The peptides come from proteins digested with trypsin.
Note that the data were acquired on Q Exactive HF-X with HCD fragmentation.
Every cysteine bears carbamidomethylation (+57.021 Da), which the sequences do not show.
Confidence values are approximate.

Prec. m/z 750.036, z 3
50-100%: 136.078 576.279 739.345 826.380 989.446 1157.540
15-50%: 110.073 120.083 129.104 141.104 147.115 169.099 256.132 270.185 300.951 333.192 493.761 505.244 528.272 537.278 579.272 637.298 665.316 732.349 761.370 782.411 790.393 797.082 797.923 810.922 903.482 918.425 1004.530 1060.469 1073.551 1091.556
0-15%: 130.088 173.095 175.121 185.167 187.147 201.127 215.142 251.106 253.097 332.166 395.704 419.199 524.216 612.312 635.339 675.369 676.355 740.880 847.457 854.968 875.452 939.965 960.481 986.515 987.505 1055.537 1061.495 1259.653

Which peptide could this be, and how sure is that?
NPGLHGVDITSPAYSYAGDGTR, secure, 99%

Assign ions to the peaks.
| m/z | ion |
|---|---|
| 826.38 | y8 |
| 136.08 | immonium Y |
| 576.28 | y6 |
| 989.45 | y9 |
| 1157.54 | y11 |
| 739.35 | y7 |
| 579.27 | y11++ |
| 333.19 | y3 |
| 505.24 | y5 |
| 169.10 | internal PA |
| 1091.56 | b11 |
| 1073.55 | b11-H2O |
| 903.48 | b9 |
| 790.39 | b8 |
| 1004.53 | b10 |
| 141.10 | internal PA-CO |
| 537.28 | b11-H2O++ |
| 110.07 | immonium H |
| 493.76 | b10-H2O++ |
| 256.13 | internal SPA |
| 1259.65 | b13 |
| 332.17 | internal PAY |
| 175.12 | y1 |
| 986.52 | b10-H2O |
| 251.11 | internal YS |
| 215.14 | internal IT |
| 675.37 | b7 |
| 187.15 | internal IT-CO |
| 419.20 | internal SPAY |
| 987.51 | b10-NH3 |
| 395.70 | b8++ |

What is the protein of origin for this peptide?
Glycosyl hydrolase family 28-related protein (RAK27_01570, A0AAW9JP36, Carnobacterium maltaromaticum), residues 232 to 253.

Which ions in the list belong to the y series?
y1, y3, y5, y6, y7, y8, y9 and y11.

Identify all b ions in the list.
b7, b8, b9, b10, b11 and b13.

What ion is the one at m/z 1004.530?
m/z 1004.530 is assigned as b10, that is, the first 10 residues (NPGLHGVDIT), charge 1+.